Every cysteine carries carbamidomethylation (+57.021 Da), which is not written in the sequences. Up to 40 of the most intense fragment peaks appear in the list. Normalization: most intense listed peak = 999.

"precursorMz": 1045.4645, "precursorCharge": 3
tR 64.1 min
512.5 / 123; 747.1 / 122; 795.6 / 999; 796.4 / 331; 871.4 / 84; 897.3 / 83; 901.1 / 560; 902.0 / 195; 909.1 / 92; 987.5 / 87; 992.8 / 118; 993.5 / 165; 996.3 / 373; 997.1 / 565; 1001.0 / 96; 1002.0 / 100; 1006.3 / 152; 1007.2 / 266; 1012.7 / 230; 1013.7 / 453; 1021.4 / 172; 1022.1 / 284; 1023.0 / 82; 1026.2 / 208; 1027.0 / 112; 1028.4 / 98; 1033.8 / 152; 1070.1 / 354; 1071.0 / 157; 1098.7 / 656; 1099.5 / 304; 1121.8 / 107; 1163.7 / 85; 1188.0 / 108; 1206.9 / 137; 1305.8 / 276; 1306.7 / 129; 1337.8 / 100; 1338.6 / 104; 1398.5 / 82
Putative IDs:
1. QNS[+79.9663]DPTSEGPGPSPNPPSWVRPDNEAPPK	0.70
2. QNSDPT[+79.9663]SEGPGPSPNPPSWVRPDNEAPPK	0.10
3. QNSDPTS[+79.9663]EGPGPSPNPPSWVRPDNEAPPK	0.10
Source protein: Misshapen-like kinase 1 (Mink1, Q9JM52)
Protein positions: 642-670
Taxon: Mus musculus
Peak assignments under the best match:
| m/z | ion |
|---|---|
| 795.6 | y14^2 |
| 1098.7 | y21^2 |
| 901.1 | y16^2 |
| 996.3 | b9 |
| 1070.1 | y20^2 |
| 1305.8 | y25^2 |
| 1007.2 | b19^2 or b20-98^2 |
| 1021.4 | y19^2 |
| 993.5 | y18^2 |
| 1206.9 | y23^2 |
| 512.5 | y9^2 |
| 747.1 | y13^2 |

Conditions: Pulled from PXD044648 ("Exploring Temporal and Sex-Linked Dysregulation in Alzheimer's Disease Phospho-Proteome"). Sampled organism(s): Mus musculus. Proteins were subjected to digestion with trypsin. The peptide ions were fragmented by CID; the mass spectrometer was LTQ Orbitrap Elite. Expect fragment mass errors of up to 0.5 m/z.